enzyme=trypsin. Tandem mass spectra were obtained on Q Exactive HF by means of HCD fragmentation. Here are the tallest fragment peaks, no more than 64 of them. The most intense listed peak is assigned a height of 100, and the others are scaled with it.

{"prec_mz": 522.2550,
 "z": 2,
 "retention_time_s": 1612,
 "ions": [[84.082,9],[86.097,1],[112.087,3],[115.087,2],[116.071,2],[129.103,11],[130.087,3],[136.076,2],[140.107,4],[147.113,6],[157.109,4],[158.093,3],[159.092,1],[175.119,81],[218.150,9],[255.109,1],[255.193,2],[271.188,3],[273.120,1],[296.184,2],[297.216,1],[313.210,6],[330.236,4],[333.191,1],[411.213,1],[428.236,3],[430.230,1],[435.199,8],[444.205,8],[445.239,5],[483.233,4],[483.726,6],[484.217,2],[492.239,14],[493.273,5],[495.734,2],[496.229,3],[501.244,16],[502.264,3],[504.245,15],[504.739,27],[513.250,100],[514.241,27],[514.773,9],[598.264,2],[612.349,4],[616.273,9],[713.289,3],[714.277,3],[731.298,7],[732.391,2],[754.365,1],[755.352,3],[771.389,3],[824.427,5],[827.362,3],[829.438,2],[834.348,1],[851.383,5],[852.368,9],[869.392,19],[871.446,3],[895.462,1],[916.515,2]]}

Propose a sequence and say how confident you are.
RRDYYDR
Chance of being right: 99%

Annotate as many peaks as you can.
immonium R-NH3 112.087
immonium Y 136.076
y1-H2O 157.109
y1-NH3 158.093
y1 175.119
y2-NH3 273.120
b2-NH3 296.184
b2 313.210
b3-NH3 411.213
b3 428.236
b6++ 435.199
y6++ 444.205
p-H2O++ 513.250
y4-H2O 598.264
y4 616.273
y5-H2O 713.289
y5-NH3 714.277
y5 731.298
b5 754.365
b6-H2O 851.383
b6-NH3 852.368
b6 869.392
Another precursor seems to contribute: VRGEVAPDAK (2+), giving y1 147.113, y2 218.150, y4 430.230, b6 612.349, b8 824.427, b9 895.462